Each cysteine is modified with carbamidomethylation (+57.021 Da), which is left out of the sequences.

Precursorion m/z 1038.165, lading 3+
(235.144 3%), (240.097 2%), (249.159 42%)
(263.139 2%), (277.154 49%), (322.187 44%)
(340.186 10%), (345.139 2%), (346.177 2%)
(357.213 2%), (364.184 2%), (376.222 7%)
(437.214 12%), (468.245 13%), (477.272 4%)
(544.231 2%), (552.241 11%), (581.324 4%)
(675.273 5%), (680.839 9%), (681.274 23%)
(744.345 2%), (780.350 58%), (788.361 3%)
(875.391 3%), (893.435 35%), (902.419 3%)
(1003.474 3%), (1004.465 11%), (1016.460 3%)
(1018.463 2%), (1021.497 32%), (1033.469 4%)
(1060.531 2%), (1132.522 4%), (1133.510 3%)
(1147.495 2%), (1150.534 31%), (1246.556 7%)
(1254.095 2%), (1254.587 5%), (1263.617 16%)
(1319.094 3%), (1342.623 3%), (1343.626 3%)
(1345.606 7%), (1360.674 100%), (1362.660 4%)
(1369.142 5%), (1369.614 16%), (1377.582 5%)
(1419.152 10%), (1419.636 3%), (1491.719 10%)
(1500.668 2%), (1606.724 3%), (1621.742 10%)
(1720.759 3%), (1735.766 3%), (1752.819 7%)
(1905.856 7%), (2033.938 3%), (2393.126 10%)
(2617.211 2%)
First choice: IYVTENGTSLKGENDMPLEQIVEDDFR
Reliability: firm, 99%
Monoisotopic mass: 3111.4707 Da | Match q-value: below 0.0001 | Taxon: Sordaria macrospora | Neutral mass: 3111.473 Da | Residues the ladder does not order: I1-Y2, G7-N14, F26-R27
Matched peaks: {"235.144": "internal YV-CO", "249.159": "a2", "263.139": "internal YV", "277.154": "b2", "322.187": "y2", "340.186": "internal PLE", "345.139": "internal TEN", "346.177": "internal YVT-H2O", "364.184": "internal YVT", "376.222": "b3", "437.214": "y3", "468.245": "internal PLEQ", "477.272": "b4", "552.241": "y4", "581.324": "internal PLEQI", "680.839": "y11++", "681.274": "y5", "780.350": "y6", "893.435": "y7", "1003.474": "y8-H2O", "1004.465": "y8-NH3", "1021.497": "y8", "1060.531": "b10-H2O", "1132.522": "y9-H2O", "1133.510": "y9-NH3", "1150.534": "y9", "1254.095": "y22++", "1254.587": "y22++ isotope", "1263.617": "y10", "1360.674": "y11", "1369.142": "y24++", "1491.719": "y12", "1606.724": "y13", "1735.766": "b16-NH3", "1752.819": "b16", "2393.126": "y21"}

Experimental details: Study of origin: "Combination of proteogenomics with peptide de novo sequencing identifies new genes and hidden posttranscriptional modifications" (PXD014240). This sample is of Sordaria macrospora origin. Recorded for this sample: strain: R19027 (wild type); genotype: wild type; genome: PRJNA391581; material: mycelium; time: 7 days; medium: BMM liquid medium; method: trypsin digestion, pH 8. Cleavage enzyme: trypsin.